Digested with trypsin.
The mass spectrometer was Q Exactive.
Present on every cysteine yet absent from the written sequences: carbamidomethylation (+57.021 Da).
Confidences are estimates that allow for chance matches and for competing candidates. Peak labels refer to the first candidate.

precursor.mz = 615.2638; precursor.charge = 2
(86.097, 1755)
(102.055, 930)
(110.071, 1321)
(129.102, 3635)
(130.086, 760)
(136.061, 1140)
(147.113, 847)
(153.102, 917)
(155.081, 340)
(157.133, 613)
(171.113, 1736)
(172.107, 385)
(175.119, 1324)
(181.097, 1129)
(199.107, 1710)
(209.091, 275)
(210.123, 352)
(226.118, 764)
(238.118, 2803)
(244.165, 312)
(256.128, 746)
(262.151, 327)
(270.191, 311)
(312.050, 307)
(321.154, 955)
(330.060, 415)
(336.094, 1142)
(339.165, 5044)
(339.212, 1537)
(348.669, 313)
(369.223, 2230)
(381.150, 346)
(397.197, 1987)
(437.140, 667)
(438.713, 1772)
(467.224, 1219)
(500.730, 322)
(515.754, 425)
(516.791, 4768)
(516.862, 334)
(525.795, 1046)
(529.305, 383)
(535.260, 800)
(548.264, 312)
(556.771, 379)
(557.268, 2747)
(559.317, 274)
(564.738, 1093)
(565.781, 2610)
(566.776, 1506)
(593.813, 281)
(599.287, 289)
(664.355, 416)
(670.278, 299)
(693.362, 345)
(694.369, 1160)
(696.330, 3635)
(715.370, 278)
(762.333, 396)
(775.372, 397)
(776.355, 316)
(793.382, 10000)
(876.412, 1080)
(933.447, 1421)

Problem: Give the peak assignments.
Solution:
* 175.119 = y1 +R
* 262.151 = y2 +S
* 696.330 = y6
* 348.669 = y6(2+)
* 793.382 = y7 +P
* 397.197 = y7(2+)
* 564.738 = y10(2+) +PGT(ph)
* 199.107 = b2 +TP
* 256.128 = b3 +G
* 437.140 = b4 +T(ph)
* 775.372 = y7-H2O
* 776.355 = y7-NH3
* 876.412 = y8-H3PO4
* 438.713 = y8-H3PO4(2+)
* 933.447 = y9-H3PO4
* 467.224 = y9-H3PO4(2+)
* 515.754 = y10-H3PO4(2+)
* 181.097 = b2-H2O
* 238.118 = b3-H2O
* 339.165 = b4-H3PO4
* 171.113 = a2
* 155.081 = internal PG
* 336.094 = internal PGT(ph)

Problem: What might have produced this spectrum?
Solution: TPGT(ph)PPSYSSR
Conf.: very strong, 99%

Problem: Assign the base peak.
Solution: m/z: 793.382 | Ion: y7 | Description: the last 7 residues (PPSYSSR), charge 1+